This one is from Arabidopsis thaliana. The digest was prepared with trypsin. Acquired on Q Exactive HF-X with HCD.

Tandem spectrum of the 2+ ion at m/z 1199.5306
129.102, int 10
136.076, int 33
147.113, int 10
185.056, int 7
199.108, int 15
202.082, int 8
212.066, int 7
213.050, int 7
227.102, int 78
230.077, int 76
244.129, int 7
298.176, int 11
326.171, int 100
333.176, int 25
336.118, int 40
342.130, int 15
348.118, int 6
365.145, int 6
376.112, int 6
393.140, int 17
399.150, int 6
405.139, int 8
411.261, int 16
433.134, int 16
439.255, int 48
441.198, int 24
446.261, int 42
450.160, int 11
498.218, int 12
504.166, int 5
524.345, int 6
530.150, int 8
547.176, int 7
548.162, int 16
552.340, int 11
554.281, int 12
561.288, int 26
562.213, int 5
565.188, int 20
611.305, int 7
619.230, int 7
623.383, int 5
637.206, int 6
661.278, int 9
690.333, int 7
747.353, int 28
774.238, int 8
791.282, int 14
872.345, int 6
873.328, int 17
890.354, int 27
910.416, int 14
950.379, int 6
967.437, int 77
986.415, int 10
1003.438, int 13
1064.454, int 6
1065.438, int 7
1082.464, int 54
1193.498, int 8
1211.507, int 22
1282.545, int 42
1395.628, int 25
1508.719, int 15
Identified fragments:
326.171: internal PEV
227.102: internal PE
967.437: y9
230.077: b2
1082.464: y10
439.255: internal PEVI
446.261: y4
1282.545: y12
336.118: internal YGD
136.076: imm Y
747.353: y7
890.354: b8
561.288: y5
1395.628: y13
333.176: y3
441.198: internal DPEV
1211.507: y11
565.188: b5
393.140: b3
873.328: b8-NH3
433.134: b4-NH3
548.162: b5-NH3
199.108: internal PE-CO
1508.719: y14
342.130: internal DPE
791.282: b7
910.416: y8
1003.438: b9
552.340: internal PEVII
450.160: b4
147.113: y1
986.415: b9-NH3
129.102: y1-H2O
1193.498: y11-H2O
202.082: a2
212.066: b2-H2O
213.050: b2-NH3
1065.438: y10-NH3
690.333: y6
547.176: b5-H2O
365.145: a3
376.112: b3-NH3
872.345: b8-H2O
1064.454: y10-H2O
399.150: internal GDPE
ID: DNYGDPEVIIAEN(+0.98)GYGEDLGEK (99%)
Modified residues: deamidation on N13
Precursor mass error: -1.2 ppm
Explained intensity: 88%
Bond coverage: 18 of 21
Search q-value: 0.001